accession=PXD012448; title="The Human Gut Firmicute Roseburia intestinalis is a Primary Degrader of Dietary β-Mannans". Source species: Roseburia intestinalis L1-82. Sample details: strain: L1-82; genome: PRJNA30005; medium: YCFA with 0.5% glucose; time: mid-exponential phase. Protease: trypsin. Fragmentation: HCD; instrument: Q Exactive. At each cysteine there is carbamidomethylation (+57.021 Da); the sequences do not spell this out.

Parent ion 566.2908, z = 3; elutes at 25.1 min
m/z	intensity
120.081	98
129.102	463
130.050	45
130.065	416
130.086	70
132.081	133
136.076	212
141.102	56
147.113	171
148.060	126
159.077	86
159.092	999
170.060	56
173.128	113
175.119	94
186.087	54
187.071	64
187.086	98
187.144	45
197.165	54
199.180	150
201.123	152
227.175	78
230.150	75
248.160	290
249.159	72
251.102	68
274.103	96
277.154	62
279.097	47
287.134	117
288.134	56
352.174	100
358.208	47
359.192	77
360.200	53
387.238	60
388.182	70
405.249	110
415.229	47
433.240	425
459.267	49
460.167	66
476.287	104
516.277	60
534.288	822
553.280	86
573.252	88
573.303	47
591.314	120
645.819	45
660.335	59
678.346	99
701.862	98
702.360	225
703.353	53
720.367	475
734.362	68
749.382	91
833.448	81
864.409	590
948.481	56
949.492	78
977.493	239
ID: KYIADSADLWTGQTK
Assignment confidence: secure
Close rivals: nothing close
Mods: none | Molecular formula: C76H117N19O25 | Monoisotopic mass: 1695.8468 Da | Mass error: +2.2 ppm | Matched intensity: 75% | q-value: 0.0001 | Order not shown by the fragments: K1-Y2, G12-Q13
Annotated peaks: 129.102 (y1-H2O), 130.086 (y1-NH3), 136.076 (immonium Y), 147.113 (y1), 159.077 (internal SA), 159.092 (immonium W), 186.087 (internal GQ), 187.071 (internal AD), 230.150 (y2-H2O), 248.160 (y2), 249.159 (internal YI-CO), 274.103 (internal ADS), 277.154 (internal YI), 287.134 (internal TGQ), 288.134 (internal WT), 352.174 (y6-NH3++), 358.208 (y3-H2O), 359.192 (y3-NH3), 387.238 (b3-H2O), 388.182 (internal TGQT), 405.249 (b3), 415.229 (y4-H2O), 433.240 (y4), 476.287 (b4), 516.277 (y5-H2O), 534.288 (y5), 573.303 (b5-H2O), 591.314 (b5), 660.335 (b6-H2O), 678.346 (b6), 702.360 (y6-H2O), 703.353 (y13++), 720.367 (y6), 749.382 (b7), 833.448 (y7), 864.409 (b8), 948.481 (y8), 949.492 (a9), 977.493 (b9)